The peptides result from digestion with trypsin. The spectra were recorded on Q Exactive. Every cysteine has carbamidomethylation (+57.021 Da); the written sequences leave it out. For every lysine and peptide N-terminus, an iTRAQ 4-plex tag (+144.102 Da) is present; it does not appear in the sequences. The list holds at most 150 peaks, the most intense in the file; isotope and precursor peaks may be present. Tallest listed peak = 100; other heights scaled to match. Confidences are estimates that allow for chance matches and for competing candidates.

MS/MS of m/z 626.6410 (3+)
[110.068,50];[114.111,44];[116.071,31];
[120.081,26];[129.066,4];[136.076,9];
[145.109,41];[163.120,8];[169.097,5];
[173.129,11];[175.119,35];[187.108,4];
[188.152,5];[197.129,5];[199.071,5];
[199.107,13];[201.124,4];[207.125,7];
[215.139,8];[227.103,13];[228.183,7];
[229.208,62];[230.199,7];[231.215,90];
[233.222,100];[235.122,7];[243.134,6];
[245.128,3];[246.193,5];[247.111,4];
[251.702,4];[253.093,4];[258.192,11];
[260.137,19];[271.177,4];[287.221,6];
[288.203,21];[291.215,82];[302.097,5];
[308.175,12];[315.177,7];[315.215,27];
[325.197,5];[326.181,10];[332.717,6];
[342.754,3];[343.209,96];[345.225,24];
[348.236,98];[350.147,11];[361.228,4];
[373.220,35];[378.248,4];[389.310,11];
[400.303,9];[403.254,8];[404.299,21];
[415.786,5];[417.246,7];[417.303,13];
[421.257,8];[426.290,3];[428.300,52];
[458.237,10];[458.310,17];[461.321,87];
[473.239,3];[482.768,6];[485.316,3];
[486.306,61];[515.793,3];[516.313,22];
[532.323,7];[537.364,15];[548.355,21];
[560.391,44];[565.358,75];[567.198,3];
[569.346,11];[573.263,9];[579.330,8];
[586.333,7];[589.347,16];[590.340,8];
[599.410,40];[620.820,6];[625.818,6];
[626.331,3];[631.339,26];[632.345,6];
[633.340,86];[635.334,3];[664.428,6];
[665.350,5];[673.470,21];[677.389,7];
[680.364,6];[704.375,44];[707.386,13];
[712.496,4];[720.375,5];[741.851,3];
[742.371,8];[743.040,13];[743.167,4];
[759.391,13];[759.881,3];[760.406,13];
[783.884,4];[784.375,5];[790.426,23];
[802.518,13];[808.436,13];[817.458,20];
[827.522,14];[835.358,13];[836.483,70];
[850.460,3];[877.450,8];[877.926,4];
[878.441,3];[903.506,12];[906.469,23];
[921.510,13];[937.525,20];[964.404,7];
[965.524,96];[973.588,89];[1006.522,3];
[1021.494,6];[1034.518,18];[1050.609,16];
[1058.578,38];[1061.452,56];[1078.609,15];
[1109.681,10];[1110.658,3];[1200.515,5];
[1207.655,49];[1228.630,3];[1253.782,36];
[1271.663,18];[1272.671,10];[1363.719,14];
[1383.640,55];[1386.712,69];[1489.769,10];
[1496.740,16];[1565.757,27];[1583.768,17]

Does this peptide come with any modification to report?
Yes (oxidation on M4).

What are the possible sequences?
#1 DLIM[Oxidation]ALPEFDDDPAR [99%]

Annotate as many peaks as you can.
reporter ion = 114.111, imm. F = 120.081, intact tag = 145.109, y1+ = 175.119, b1+ = 260.137, y3-H2O+ = 325.197, y3-NH3+ = 326.181, y3+ = 343.209, a2+ = 345.225, b2+ = 373.220, y4+ = 458.237, a3+ = 458.310, b3+ = 486.306, y5+ = 573.263, b4+ = 633.340, b5+ = 704.375, b6+ = 817.458, y7+ = 835.358, y8+ = 964.404, y9+ = 1061.452
Likely interfering peptide: GIIHVGDEIEIVGLK (3+, m/z 627.38): y1+ = 291.215, b2+ = 315.215, y2+ = 404.299, b3+ = 428.300, y3+ = 461.321, y4+ = 560.391, b4+ = 565.358, b5+ = 664.428, y5+ = 673.470, y6+ = 802.518